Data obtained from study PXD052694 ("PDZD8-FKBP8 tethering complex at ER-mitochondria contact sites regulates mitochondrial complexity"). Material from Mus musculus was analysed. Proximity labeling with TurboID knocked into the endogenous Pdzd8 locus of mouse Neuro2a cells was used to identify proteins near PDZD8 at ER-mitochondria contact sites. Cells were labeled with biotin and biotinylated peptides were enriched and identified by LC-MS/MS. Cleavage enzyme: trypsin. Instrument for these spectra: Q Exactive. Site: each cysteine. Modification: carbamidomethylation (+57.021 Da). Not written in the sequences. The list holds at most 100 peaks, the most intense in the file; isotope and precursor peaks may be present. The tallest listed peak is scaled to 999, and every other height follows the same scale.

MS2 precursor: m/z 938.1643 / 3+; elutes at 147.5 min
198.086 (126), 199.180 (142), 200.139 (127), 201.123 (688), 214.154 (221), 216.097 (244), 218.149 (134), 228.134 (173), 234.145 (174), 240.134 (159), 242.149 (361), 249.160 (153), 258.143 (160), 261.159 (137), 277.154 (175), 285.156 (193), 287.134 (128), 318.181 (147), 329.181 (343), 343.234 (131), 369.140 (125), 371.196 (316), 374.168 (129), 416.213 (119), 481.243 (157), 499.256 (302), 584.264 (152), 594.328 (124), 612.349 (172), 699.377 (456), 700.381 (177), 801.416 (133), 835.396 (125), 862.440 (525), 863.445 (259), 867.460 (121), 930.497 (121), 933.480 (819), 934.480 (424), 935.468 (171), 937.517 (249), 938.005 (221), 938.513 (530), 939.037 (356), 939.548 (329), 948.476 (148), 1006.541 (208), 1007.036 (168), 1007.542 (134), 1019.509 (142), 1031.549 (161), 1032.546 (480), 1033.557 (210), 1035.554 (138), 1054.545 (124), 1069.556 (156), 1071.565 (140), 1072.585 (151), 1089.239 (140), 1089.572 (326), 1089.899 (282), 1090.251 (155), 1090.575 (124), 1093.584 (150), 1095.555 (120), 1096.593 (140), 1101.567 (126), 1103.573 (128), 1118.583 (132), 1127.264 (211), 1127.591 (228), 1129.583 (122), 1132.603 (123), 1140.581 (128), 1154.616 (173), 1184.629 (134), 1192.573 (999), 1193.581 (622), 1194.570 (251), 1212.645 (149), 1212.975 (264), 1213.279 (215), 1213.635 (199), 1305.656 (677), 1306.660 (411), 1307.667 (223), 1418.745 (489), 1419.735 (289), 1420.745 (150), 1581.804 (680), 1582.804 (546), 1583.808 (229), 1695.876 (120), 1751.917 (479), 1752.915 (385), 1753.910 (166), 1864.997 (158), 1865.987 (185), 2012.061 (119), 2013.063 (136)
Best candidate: SLQSTGQVFLGIYLICVAYSLQHSK (99%)
Modified residues: only the fixed ones; Monoisotopic mass: 2811.4629 Da; Matched intensity: 63%; Bonds covered: 18 of 24; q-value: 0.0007; Protein: Transmembrane protein 101 (Tmem101, Q91VP7); Location: 139-163; Protein's organism: Mus musculus
Peak labels: 1192.573 -> y10, 933.480 -> y8, 201.123 -> b2, 1581.804 -> y13, 1305.656 -> y11, 1193.581 -> y10 isotope, 1582.804 -> y13 isotope, 862.440 -> y7, 1418.745 -> y12, 1032.546 -> y9, 1751.917 -> y15, 699.377 -> y6, 934.480 -> y8 isotope, 1306.660 -> y11 isotope, 1752.915 -> y15 isotope, 242.149 -> internal LQ, 329.181 -> b3, 499.256 -> y4, 863.445 -> y7 isotope, 216.097 -> internal QS, 1583.808 -> y13 2nd isotope, 1307.667 -> y11 2nd isotope, 214.154 -> internal LQ-CO, 1033.557 -> y9 isotope, 1006.541 -> y17++, 285.156 -> internal GQV, 1865.987 -> y16 isotope, 700.381 -> y6 isotope, 277.154 -> internal IY, 234.145 -> y2, 228.134 -> internal QV, 612.349 -> y5, 1007.036 -> y17++ isotope, 1753.910 -> y15 2nd isotope, 1864.997 -> y16, 249.160 -> internal IY-CO, 948.476 -> b9, 318.181 -> internal FLG, 261.159 -> internal FL, 2013.063 -> y17 isotope, 1007.542 -> y17++ 2nd isotope, 801.416 -> b8, 1118.583 -> b11, 374.168 -> internal QSTG, 287.134 -> internal TGQ, 200.139 -> internal QV-CO, 1101.567 -> b11-NH3, 198.086 -> internal QS-H2O, 594.328 -> y5-H2O, 867.460 -> y15-H2O++, 416.213 -> b4, 2012.061 -> y17